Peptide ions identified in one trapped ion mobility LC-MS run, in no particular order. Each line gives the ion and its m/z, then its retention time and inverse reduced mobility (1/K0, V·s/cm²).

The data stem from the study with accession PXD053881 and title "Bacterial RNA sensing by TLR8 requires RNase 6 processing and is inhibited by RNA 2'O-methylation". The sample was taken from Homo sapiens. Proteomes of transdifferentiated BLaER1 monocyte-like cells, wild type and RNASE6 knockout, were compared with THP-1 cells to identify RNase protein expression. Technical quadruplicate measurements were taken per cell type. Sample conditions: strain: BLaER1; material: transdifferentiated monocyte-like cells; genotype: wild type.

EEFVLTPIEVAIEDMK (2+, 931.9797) RT 93.0 min; 1/K0 = 1.135
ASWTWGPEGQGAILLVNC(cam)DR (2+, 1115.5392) RT 83.0 min; 1/K0 = 1.216
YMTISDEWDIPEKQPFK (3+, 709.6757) RT 71.5 min; 1/K0 = 0.925
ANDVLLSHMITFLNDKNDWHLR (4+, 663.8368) RT 85.2 min; 1/K0 = 0.872
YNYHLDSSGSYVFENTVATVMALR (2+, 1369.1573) RT 88.8 min; 1/K0 = 1.372
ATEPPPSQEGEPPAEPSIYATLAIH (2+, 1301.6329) RT 74.1 min; 1/K0 = 1.323
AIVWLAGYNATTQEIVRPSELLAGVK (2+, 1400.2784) RT 86.9 min; 1/K0 = 1.487
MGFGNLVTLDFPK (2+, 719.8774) RT 85.6 min; 1/K0 = 1.033
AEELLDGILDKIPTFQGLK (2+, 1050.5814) RT 90.6 min; 1/K0 = 1.279
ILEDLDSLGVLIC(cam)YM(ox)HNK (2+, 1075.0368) RT 84.0 min; 1/K0 = 1.341
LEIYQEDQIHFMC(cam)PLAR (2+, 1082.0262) RT 74.5 min; 1/K0 = 1.222
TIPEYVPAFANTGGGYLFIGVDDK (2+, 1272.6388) RT 88.2 min; 1/K0 = 1.300
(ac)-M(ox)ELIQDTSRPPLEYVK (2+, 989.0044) RT 73.7 min; 1/K0 = 1.206
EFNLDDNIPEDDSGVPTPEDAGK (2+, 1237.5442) RT 68.9 min; 1/K0 = 1.260
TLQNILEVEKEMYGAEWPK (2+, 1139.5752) RT 83.2 min; 1/K0 = 1.313
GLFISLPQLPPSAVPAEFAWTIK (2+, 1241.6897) RT 94.7 min; 1/K0 = 1.338